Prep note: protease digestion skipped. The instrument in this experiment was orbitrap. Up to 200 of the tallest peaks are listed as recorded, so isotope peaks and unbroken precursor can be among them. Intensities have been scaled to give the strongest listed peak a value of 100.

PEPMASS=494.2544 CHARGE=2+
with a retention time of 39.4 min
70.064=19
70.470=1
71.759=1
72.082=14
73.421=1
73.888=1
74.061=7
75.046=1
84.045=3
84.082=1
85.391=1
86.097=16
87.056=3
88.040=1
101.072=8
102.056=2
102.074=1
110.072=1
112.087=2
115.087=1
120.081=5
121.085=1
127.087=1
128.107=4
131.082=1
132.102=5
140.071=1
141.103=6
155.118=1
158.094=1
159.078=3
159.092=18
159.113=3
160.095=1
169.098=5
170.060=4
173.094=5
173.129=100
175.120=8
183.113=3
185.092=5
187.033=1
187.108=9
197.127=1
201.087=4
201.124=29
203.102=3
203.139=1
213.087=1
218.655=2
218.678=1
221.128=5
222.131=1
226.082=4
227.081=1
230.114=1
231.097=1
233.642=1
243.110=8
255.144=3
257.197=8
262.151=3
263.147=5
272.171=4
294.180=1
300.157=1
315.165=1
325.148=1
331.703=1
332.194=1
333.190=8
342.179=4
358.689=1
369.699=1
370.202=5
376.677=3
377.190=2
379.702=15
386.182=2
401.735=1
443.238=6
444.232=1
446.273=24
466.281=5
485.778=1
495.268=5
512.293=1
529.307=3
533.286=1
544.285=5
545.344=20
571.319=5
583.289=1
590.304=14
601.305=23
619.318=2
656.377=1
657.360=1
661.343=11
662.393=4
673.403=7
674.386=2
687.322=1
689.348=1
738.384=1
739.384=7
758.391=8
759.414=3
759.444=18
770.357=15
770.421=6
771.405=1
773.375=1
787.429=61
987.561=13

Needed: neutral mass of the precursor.
With 1.00728 as the proton mass, (m/z − 1.00728) × 2 = 986.494 Da.

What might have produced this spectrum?
TVWGTGNPR (prob. 99%)

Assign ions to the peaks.
175.120: y1
272.171: y2
443.238: y4
544.285: y5
601.305: y6
201.124: b2
444.232: b4
158.094: y1-NH3
255.144: y2-NH3
583.289: y6-H2O
770.357: y7-NH3
183.113: b2-H2O
74.061: a1
173.129: a2
70.064: Imm-P
72.082: Imm-V
87.056: Imm-N
112.087: Imm-R-NH3
159.092: Imm-W
160.095: Imm-W iso1
Likely also present: TVNQVLASR, charge 2, m/z 494.28; its peaks: y2 262.151, b3 315.165, y3 333.190, y4 446.273, y5 545.344, y6 673.403